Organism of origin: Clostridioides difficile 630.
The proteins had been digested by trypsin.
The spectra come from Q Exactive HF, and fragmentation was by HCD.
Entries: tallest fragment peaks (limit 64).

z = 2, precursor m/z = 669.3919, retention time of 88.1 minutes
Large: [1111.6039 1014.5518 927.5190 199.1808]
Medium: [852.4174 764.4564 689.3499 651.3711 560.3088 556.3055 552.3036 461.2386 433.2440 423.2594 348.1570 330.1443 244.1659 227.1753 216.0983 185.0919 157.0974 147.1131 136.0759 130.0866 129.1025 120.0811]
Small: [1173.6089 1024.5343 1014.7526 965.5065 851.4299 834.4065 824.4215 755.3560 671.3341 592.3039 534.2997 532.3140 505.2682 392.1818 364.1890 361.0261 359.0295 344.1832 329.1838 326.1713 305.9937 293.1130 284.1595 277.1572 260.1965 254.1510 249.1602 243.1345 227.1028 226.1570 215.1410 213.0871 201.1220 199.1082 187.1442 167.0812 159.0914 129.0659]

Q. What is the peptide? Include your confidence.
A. IIPSYLVEYIK
Confidence in the match: very strong, 99%

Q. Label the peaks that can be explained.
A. y1-H2O 129.1025; y1-NH3 130.0866; Imm-Y 136.0759; y1 147.1131; internal PS-CO 157.0974; internal PS-H2O 167.0812; internal PS 185.0919; a2 199.1808; b2 227.1753; internal YL-CO 249.1602; y2 260.1965; internal YL 277.1572; internal EY 293.1130; internal PSY-H2O 330.1443; internal PSY 348.1570; internal SYL 364.1890; internal VEY 392.1818; y3 423.2594; internal IPSY 461.2386; internal YLVE 505.2682; y4 552.3036; y9++ 556.3055; internal PSYLV 560.3088; y5 651.3711; internal PSYLVE 689.3499; y6 764.4564; y7 927.5190; y8 1014.5518; y9 1111.6039

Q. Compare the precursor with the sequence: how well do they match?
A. The theoretical m/z is 669.3894, which gives an error of +3.7 ppm.

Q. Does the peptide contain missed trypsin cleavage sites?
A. None.

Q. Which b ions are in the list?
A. b2.